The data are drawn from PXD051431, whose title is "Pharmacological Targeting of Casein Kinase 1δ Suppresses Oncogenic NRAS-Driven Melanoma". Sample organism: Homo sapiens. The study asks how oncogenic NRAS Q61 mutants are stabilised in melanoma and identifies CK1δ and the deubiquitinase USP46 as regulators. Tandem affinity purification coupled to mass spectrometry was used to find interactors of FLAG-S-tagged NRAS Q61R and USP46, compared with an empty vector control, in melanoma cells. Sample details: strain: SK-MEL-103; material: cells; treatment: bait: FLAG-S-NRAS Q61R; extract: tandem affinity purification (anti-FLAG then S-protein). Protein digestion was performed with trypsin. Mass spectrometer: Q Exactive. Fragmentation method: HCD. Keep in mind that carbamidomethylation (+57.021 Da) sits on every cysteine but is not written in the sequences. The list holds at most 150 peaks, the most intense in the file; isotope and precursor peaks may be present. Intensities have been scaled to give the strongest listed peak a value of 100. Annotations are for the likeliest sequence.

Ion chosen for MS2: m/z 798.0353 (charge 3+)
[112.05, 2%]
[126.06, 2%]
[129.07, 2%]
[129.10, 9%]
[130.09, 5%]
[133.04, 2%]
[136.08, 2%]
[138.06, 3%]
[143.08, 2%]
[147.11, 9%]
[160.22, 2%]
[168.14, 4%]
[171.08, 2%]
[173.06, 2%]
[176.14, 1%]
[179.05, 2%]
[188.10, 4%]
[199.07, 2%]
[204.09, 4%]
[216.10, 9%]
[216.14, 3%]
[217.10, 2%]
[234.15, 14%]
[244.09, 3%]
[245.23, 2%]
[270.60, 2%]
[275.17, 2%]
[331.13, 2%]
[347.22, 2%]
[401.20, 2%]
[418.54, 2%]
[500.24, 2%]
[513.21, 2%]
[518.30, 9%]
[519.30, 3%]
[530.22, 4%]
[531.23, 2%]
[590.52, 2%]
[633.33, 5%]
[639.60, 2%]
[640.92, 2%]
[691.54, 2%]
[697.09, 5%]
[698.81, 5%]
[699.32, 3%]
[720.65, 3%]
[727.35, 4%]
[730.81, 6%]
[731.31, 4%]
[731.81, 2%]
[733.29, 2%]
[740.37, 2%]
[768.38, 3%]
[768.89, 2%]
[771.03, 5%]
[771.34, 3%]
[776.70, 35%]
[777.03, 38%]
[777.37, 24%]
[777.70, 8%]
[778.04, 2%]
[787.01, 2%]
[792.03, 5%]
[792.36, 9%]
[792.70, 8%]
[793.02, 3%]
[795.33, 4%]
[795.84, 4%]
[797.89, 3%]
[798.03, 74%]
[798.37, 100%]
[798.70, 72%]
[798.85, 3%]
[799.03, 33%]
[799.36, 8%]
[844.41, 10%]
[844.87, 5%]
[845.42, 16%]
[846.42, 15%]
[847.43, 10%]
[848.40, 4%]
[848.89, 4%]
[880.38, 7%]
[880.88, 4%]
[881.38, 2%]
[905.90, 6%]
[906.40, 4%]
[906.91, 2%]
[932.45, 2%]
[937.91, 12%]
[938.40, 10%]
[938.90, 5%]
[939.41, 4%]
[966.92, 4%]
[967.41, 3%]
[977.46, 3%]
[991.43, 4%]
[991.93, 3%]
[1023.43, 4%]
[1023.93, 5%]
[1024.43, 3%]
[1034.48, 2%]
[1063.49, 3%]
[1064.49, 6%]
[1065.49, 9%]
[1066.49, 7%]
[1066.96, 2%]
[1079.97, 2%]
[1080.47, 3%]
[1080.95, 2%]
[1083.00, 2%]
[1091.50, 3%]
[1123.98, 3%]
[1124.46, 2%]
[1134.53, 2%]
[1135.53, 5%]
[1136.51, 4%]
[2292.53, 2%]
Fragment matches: 798.37 (precursor+++ iso1), 798.03 (precursor+++), 798.70 (precursor+++ iso2), 777.03 (precursor-CH4SO+++ iso1), 776.70 (precursor-CH4SO+++), 799.03 (precursor+++ iso3), 777.37 (precursor-CH4SO+++ iso2), 234.15 (y2), 937.91 (b16++), 147.11 (y1), 792.36 (precursor-NH3+++), 129.10 (y1-H2O), 518.30 (y5), 792.70 (precursor-NH3+++ iso1), 777.70 (precursor-CH4SO+++ iso3), 880.38 (b15++), 730.81 (b12++), 1023.93 (b18++ iso1), 130.09 (y1-NH3), 633.33 (y6), 792.03 (precursor-H2O+++), 844.87 (b14++), 880.88 (b15++ iso1), 727.35 (b6), 1023.43 (b18++), 795.33 (b13++), 731.31 (b12++ iso1), 795.84 (b13++ iso1), 1080.47 (b19++ iso1), 519.30 (y5 iso1), 216.14 (y2-H2O), 1024.43 (b18++ iso2), 244.09 (internal-AN(+0.98)G), 881.38 (b15++ iso2), 932.45 (y9), 1079.97 (b19++), 731.81 (b12++ iso2), 347.22 (y3)
Suggested sequence: RQAQQDRDEM(+15.99)ADEVAN(+0.98)GNLSK (probable, 90%)
Modified residues: oxidation on M10 and deamidation on N16; Formula: C93H154N32O40S; Error: +5.0 ppm; Bond coverage: 9 of 20; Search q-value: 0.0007; Protein's organism: Homo sapiens; Neutral mass: 2391.084 Da